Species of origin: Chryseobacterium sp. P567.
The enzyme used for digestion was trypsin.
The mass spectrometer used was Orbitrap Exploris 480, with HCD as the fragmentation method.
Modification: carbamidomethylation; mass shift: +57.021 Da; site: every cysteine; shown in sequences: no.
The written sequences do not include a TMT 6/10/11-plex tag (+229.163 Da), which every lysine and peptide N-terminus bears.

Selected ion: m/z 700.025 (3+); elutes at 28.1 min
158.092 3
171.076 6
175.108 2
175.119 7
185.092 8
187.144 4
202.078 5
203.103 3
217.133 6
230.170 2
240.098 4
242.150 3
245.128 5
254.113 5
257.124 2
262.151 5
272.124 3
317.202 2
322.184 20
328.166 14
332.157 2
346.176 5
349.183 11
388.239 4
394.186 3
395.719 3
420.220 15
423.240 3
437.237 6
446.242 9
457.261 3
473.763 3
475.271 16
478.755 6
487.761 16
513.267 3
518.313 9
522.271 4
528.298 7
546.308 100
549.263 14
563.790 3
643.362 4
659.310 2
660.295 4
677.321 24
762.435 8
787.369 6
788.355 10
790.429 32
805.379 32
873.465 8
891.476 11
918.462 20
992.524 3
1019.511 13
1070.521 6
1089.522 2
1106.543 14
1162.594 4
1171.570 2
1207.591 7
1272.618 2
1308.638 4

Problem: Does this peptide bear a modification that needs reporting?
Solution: No reportable modification.

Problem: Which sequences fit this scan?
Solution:
1) SASAPFTTSTLQQEASSR, 0.99

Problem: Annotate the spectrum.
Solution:
175.119: y1
262.151: y2
349.183: y3
420.220: y4
549.263: y5
677.321: y6
805.379: y7
918.462: y8
1019.511: y9
1106.543: y10
1207.591: y11
1308.638: y12
317.202: b1
388.239: b2
475.271: b3
546.308: b4
643.362: b5
790.429: b6
891.476: b7
992.524: b8
158.092: y1-NH3
245.128: y2-NH3
332.157: y3-NH3
659.310: y6-H2O
660.295: y6-NH3
787.369: y7-H2O
788.355: y7-NH3
394.186: y7-H2O++
1089.522: y10-NH3
457.261: b3-H2O
528.298: b4-H2O
873.465: b7-H2O
1162.594: b10-H2O
518.313: a4
762.435: a6
175.108: internal-TT-CO
185.092: internal-TT-H2O
203.103: internal-TT
242.150: internal-LQ
257.124: internal-QQ
328.166: internal-PFT-H2O
346.176: internal-PFT
230.170: whole tag